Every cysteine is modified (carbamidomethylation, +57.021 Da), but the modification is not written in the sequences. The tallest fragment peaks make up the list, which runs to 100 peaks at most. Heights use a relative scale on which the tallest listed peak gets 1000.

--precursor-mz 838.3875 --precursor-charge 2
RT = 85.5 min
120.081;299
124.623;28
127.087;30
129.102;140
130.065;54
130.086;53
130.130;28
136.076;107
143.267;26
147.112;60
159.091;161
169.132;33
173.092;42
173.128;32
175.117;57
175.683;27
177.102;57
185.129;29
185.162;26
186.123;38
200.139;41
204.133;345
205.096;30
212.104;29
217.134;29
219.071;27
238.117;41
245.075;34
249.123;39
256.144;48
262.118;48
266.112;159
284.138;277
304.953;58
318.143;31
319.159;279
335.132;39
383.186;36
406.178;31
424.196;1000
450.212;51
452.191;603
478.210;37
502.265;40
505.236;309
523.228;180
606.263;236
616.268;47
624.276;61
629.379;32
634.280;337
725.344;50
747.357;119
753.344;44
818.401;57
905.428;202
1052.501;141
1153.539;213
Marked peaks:
y1	147.112
y2	204.133
y3	319.159
y4	505.236
y5	634.280
y6	747.357
y7	818.401
y8	905.428
y9	1052.501
y10	1153.539
b3	266.112
b4	452.191
b5	523.228
b6	624.276
y1-H2O	129.102
y1-NH3	130.086
y2-H2O	186.123
y5-H2O	616.268
b6-H2O	606.263
a3	238.117
a4	424.196
internal AT	173.092
internal AI	185.129
internal TF	249.123
internal PW-CO	256.144
internal PW	284.138
imm F	120.081
imm W	159.091
Candidates: {"(pyro)-QGPWATFSAIEWDGK": "99%"}
Molecular formula: C79H106N18O23
Precursor mass error: -4.4 ppm
Matched intensity: 82%
Bond coverage: 12 of 14
Protein's organism: Mus musculus
Measured neutral mass: 1674.760 Da

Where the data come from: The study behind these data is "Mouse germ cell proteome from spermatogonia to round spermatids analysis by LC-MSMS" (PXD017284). Biological source: Mus musculus. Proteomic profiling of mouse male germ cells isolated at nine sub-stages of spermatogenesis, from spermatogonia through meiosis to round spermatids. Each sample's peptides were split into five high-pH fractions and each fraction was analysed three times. Sample conditions: material: male germ cells; fraction: fraction 3. For digestion, trypsin was used. Fragment spectra were generated by HCD and measured on Q Exactive HF.